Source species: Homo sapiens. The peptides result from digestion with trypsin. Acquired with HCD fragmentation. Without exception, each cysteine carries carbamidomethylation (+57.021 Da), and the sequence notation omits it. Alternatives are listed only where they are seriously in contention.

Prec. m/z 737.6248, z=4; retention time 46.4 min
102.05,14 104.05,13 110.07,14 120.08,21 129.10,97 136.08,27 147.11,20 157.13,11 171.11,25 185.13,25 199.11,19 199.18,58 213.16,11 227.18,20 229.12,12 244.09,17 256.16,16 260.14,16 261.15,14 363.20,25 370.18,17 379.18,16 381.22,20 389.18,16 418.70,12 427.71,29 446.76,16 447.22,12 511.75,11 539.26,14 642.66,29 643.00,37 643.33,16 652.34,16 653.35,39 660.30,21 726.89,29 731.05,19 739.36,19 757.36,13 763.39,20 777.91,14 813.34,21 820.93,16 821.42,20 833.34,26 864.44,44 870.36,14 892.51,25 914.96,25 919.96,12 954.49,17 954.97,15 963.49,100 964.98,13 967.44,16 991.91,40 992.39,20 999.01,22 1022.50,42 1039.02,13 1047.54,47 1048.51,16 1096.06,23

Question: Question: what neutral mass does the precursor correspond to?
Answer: 2946.470 Da = 4 × (m/z − 1.00728).

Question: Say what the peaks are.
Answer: 147.11 (y1 +K); 381.22 (y3 +PH); 892.51 (y8); 446.76 (y8²⁺); 653.35 (y12²⁺); 726.89 (y13²⁺ +F); 820.93 (y15²⁺ +ST); 864.44 (y16²⁺ +S); 914.96 (y17²⁺ +T); 963.49 (y18²⁺ +P); 642.66 (y18³⁺); 999.01 (y19²⁺ +A); 1047.54 (y20²⁺ +P); 1096.06 (y21²⁺ +P); 731.05 (y21³⁺); 763.39 (y22³⁺ +P); 821.42 (y24³⁺ +SS); 260.14 (b2 +MK); 389.18 (b3 +E); 660.30 (b6 +PSS); 757.36 (b7 +P); 379.18 (b7²⁺); 427.71 (b8²⁺ +P); 1022.50 (b10 +PA); 511.75 (b10²⁺); 129.10 (y1-H2O); 954.49 (y18-H2O²⁺); 954.97 (y18-NH3²⁺); 1039.02 (y20-NH3²⁺); 370.18 (b7-H2O²⁺); 418.70 (b8-H2O²⁺); 171.11 (internal GL); 199.11 (internal PT); 244.09 (internal QD); 363.20 (internal PPPA); 102.05 (imm(E)); 104.05 (imm(M)); 110.07 (imm(H)); 120.08 (imm(F)); 643.00 (y18³⁺ isotope)

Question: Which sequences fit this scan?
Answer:
- MKEPSSPPPAPTSSTFGLQDGNLRAPHK: 0.99

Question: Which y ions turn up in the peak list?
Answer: y1, y3, y8, y12, y13, y15, y16, y17, y18, y19, y20, y21, y22 and y24.

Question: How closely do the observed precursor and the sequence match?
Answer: By calculation the m/z is 737.6237, which means an error of +1.5 ppm.

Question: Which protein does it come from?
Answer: MICOS complex subunit MIC25 (CHCHD6, Q9BRQ6), residues 38 to 65.